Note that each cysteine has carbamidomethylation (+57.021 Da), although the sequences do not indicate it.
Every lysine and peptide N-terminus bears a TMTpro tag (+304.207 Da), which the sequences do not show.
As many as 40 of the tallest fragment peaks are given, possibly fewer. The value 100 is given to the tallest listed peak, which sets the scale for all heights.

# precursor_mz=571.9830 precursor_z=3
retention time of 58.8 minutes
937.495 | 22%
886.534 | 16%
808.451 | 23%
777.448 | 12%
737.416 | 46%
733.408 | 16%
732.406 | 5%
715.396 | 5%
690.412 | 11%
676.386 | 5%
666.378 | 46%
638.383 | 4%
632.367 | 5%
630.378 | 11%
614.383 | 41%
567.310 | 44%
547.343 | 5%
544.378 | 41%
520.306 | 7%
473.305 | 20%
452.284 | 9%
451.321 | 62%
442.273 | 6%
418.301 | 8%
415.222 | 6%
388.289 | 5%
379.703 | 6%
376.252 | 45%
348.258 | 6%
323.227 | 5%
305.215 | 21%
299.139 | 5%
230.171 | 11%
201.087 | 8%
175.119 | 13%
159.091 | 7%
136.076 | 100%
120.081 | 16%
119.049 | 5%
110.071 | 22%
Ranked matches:
* FDVAAEYYK | confident
Mods: only the fixed ones; Precursor mass error: +0.1 ppm; Cleavages seen: 8 of 8; Protein: G-protein-signaling modulator 1 (GPSM1, Q86YR5); Residues: 265-273; Measured neutral mass: 1712.927 Da
Peak labels: y1 451.321, y2 614.383, y3 777.448, b1 452.284, b2 567.310, b3 666.378, b4 737.416, b5 808.451, b6 937.495, a3 638.383, int AE 201.087, imm F 120.081, imm Y 136.076, intact tag 305.215

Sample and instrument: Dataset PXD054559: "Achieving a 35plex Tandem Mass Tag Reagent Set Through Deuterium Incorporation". The material is from Homo sapiens. Sample conditions: material: cells. The proteins had been digested by trypsin. MS2 fragmentation method: HCD.